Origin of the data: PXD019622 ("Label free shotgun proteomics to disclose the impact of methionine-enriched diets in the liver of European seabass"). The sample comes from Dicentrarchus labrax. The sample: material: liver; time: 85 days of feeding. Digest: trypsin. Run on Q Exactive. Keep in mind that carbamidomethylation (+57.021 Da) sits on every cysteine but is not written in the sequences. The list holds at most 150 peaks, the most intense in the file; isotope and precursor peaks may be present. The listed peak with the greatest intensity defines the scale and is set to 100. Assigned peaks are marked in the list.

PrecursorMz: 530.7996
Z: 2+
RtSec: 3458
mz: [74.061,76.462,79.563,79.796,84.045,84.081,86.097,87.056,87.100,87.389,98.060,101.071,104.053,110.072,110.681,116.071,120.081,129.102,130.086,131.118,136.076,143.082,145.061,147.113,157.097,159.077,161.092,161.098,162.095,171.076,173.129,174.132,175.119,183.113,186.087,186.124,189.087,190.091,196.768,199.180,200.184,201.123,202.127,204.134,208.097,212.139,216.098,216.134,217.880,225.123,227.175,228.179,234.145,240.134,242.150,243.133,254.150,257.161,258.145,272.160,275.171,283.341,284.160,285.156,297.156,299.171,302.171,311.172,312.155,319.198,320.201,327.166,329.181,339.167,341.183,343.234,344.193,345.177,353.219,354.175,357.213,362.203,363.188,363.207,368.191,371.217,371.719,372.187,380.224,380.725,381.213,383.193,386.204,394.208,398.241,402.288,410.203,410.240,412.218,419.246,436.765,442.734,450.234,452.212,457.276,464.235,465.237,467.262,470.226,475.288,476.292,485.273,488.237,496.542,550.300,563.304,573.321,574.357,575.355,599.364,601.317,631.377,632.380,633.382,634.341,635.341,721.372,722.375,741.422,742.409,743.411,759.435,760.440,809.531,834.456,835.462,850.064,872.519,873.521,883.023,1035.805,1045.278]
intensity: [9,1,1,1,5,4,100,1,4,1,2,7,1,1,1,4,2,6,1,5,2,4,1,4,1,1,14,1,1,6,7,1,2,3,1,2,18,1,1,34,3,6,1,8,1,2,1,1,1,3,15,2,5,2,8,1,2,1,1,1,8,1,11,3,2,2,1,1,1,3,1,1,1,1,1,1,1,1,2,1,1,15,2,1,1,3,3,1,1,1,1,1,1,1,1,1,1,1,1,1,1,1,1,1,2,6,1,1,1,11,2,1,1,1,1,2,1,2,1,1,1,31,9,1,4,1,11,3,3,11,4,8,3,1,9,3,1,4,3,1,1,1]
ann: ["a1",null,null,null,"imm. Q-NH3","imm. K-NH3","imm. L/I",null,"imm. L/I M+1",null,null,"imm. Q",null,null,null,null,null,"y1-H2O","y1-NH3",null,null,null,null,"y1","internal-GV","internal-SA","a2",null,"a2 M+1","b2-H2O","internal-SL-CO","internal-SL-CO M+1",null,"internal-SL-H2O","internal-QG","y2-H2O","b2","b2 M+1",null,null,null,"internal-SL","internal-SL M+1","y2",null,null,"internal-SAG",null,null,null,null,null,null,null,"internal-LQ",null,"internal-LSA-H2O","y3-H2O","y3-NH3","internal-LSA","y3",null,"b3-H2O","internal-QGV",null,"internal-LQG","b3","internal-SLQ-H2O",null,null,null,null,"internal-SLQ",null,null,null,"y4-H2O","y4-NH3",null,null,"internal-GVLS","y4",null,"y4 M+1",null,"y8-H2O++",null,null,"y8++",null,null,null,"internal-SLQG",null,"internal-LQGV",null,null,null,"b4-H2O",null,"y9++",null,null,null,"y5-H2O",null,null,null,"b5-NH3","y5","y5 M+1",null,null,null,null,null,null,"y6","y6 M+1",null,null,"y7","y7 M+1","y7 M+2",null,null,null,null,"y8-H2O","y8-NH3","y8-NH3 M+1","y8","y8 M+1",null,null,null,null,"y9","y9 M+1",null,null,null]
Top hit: TSLQGVLSAGK
ID confidence: 90%
Modified residues: none
Elemental formula: C45H81N13O16
Theoretical neutral mass: 1059.5924 Da
Error: -7.3 ppm
Explained intensity: 68%
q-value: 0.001